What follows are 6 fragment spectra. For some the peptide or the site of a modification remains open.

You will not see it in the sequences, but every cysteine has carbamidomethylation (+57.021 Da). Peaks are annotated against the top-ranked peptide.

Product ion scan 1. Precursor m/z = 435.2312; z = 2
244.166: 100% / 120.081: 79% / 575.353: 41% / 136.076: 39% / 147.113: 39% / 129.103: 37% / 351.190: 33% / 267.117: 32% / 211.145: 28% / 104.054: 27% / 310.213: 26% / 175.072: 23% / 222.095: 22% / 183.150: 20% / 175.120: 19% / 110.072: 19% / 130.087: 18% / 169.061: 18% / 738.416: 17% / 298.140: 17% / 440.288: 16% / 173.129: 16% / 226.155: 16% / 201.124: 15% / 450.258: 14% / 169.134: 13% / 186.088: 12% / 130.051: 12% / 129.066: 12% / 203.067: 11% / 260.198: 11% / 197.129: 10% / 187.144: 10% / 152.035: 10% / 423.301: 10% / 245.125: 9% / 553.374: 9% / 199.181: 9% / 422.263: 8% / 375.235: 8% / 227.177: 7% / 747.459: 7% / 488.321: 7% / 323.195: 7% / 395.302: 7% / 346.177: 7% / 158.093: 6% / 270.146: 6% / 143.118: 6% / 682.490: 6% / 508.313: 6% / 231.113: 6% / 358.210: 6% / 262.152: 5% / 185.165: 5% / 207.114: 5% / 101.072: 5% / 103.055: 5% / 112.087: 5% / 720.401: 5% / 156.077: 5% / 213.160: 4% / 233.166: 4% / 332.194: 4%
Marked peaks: 104.054 [imm M], 112.087 [imm R-NH3], 136.076 [imm Y], 158.093 [y1-NH3], 175.120 [y1], 245.125 [y2-NH3], 262.152 [y2], 267.117 [a2], 358.210 [y3-NH3], 375.235 [y3], 488.321 [y4], 575.353 [y5], 720.401 [y6-H2O], 738.416 [y6]
Peptide call: MYSLLSR (99%)
Matched intensity: 22%; Protein: Cullin-1 (cul-1, V5IP38); Location: 323-329; Species: Neurospora crassa; Order taken from the database: none

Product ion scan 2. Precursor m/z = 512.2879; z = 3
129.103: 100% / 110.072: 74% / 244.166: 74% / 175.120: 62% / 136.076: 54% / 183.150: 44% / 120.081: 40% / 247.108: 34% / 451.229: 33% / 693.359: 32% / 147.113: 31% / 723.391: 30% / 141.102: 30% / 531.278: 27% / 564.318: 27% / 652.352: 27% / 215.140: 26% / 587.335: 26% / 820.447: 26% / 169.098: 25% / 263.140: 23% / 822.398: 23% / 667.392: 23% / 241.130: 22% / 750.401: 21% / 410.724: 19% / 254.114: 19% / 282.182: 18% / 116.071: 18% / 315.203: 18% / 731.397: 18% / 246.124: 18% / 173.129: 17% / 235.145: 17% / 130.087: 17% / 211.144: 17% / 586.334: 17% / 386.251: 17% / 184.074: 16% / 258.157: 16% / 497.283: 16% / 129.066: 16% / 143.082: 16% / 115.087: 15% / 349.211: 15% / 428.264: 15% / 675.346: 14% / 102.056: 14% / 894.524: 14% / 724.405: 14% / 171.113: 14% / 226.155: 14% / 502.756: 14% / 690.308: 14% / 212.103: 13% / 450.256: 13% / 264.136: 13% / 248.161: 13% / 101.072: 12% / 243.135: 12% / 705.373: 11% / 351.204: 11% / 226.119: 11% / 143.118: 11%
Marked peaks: 116.071 [y2-NH3²⁺], 120.081 [imm F], 129.103 [y1-H2O], 130.087 [y1-NH3], 147.113 [y1], 235.145 [b4-NH3²⁺], 248.161 [y2], 258.157 [b2-H2O], 349.211 [y3], 410.724 [y8²⁺], 450.256 [y4], 652.352 [y6], 705.373 [y7-H2O], 723.391 [y7], 820.447 [y8]
Peptide call: FKPIASAPATTTTTK (99%)
Matched intensity: 26%; Protein: Protein FAF1 (NCU00151, Q7RXQ7); Location: 75-89; Species: Neurospora crassa; Order taken from the database: F1-A7

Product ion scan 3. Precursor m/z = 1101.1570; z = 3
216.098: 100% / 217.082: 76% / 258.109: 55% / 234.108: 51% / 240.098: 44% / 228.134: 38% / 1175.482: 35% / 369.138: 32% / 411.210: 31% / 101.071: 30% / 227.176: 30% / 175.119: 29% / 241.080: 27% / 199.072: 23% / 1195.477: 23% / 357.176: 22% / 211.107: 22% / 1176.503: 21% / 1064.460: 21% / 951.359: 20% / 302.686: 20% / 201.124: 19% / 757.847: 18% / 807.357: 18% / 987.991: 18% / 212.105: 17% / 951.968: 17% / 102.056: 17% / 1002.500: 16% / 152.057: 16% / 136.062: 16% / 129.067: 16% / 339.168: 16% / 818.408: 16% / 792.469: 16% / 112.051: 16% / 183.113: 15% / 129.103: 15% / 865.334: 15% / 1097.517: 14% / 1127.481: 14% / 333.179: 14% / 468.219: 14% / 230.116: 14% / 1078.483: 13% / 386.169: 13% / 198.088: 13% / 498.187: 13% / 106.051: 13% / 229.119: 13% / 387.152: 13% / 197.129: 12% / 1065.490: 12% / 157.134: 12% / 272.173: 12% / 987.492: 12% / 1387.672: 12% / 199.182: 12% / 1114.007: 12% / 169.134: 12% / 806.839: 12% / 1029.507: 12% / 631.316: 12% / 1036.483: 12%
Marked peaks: 101.071 [imm Q], 102.056 [imm E], 106.051 [y1], 216.098 [y2-H2O], 217.082 [y2-NH3], 234.108 [y2], 240.098 [internal GAE-H2O], 258.109 [internal GAE], 333.179 [y3], 339.168 [internal QEV-H2O], 357.176 [internal QEV], 386.169 [internal QEQ], 387.152 [internal EQE], 411.210 [b4-H3PO4], 818.408 [b16-H3PO4²⁺], 951.359 [b9], 1036.483 [b20-H3PO4²⁺], 1064.460 [b10], 1097.517 [b11-H3PO4], 1127.481 [b21-NH3²⁺], 1195.477 [b11]
Peptide call: RGQS(ph)GQGAELMPVADRPS(ph)TATALQEQEVQS (45%); alternatively RGQS(ph)GQGAELMPVADRPST(ph)ATALQEQEVQS (35%); alternatively RGQS(ph)GQGAELMPVADRPSTAT(ph)ALQEQEVQS (10%)
Protein: Uncharacterized protein (NCU00521, Q7SCL6); Location: 230-259; Species: Neurospora crassa

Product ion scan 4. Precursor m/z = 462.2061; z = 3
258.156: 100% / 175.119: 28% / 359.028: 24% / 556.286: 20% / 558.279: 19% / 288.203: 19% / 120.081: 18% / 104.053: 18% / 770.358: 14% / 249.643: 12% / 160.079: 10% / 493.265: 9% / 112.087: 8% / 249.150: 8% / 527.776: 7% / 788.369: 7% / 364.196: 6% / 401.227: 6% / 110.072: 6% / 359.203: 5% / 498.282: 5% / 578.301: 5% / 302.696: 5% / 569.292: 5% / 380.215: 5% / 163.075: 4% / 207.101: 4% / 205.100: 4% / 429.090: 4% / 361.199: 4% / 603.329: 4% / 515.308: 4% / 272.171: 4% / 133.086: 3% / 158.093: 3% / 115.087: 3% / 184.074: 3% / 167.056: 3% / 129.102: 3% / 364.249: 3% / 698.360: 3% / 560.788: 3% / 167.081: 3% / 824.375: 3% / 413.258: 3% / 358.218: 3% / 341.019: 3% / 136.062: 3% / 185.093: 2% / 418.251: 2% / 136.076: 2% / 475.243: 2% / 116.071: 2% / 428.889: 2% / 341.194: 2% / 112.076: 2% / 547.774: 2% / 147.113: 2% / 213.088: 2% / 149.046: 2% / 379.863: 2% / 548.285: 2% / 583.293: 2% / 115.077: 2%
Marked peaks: 104.053 [imm M], 112.087 [imm R-NH3], 158.093 [y1-NH3], 175.119 [y1], 205.100 [a2], 288.203 [y2], 380.215 [y5²⁺], 493.265 [y7²⁺], 527.776 [y8-H3PO4²⁺], 578.301 [y9-H3PO4²⁺], 603.329 [y4]
Peptide call: MTS(ph)PERWEIR (98%)
Matched intensity: 23%; Protein: RNA helicase (NCU06318, Q7SAB3); Location: 337-346; Species: Neurospora crassa; Order taken from the database: M1-S3, P4-E5, W7-E8

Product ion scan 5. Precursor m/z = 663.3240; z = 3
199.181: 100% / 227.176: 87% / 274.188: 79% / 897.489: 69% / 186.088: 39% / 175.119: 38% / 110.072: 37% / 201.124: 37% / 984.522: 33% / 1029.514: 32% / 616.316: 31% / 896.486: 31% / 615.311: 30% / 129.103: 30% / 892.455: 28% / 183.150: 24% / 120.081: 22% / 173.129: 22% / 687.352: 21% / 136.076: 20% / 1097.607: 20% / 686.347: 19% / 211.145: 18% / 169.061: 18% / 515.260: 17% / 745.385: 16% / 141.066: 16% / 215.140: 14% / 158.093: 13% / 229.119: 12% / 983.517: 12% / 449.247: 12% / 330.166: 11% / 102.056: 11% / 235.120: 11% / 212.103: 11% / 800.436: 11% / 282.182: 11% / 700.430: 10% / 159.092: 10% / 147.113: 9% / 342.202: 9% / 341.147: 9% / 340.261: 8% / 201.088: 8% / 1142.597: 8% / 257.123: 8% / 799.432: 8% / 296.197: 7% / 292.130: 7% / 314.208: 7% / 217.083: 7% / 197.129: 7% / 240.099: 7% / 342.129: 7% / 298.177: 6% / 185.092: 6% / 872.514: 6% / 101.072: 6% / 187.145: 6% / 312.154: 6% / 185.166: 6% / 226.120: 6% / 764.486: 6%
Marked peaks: 101.072 [imm Q], 102.056 [imm E], 110.072 [imm H], 120.081 [imm F], 158.093 [a2], 169.061 [b2-NH3], 175.119 [y1], 186.088 [b2], 240.099 [b3-NH3], 257.123 [b3], 312.154 [internal ETV-H2O], 330.166 [internal ETV], 515.260 [y8²⁺], 745.385 [y6], 892.455 [y7], 1029.514 [y8], 1142.597 [y9]
Peptide call: ANAETVEMIHFEQAIER (90%)
Matched intensity: 25%; Protein: Matrix AAA protease MAP-1 (map-1, Q7RVQ0); Location: 657-673; Species: Neurospora crassa; Order taken from the database: A1-N2, E4-M8, E12-E16

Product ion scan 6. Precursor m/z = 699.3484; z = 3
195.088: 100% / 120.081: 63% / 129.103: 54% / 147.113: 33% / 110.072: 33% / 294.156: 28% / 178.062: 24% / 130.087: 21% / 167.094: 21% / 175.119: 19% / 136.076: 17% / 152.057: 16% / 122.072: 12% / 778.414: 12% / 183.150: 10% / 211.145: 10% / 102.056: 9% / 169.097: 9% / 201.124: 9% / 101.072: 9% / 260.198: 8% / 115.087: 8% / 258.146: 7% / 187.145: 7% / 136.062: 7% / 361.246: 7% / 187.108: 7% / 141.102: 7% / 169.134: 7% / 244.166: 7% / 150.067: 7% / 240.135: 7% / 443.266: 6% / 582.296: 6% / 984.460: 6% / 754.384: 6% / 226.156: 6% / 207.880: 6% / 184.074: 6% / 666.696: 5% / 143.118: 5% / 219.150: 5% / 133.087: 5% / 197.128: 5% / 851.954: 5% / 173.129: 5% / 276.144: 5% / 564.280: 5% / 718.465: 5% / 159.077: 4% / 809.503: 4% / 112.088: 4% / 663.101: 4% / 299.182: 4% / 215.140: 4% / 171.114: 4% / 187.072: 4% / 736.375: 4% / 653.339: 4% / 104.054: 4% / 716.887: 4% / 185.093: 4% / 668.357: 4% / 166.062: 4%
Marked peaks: 101.072 [imm Q], 110.072 [imm H], 112.088 [imm R-NH3], 115.087 [a2], 129.103 [y1-H2O], 130.087 [y1-NH3], 147.113 [y1], 258.146 [y2-NH3], 299.182 [b3], 443.266 [y4], 564.280 [b6-H2O], 582.296 [b6], 653.339 [b7], 666.696 [precursor-H3PO4³⁺], 668.357 [b14²⁺], 736.375 [b8-H2O], 754.384 [b8], 778.414 [b16-H3PO4²⁺]
Peptide call: AARPADATISAPGRHT(ph)PAQK (80%); alternatively AARPADATIS(ph)APGRHTPAQK (10%)
Protein: Uncharacterized protein (NCU09898, Q7S201); Location: 9-28; Species: Neurospora crassa

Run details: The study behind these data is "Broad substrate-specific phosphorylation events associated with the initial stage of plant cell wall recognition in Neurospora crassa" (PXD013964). Material from Neurospora crassa was analysed. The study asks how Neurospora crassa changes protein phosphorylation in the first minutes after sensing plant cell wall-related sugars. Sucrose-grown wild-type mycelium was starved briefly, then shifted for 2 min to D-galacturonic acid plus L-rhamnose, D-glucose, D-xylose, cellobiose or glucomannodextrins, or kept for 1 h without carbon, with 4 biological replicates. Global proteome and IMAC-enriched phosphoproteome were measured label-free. The protease here was trypsin. Measurements were performed with Q Exactive as the instrument.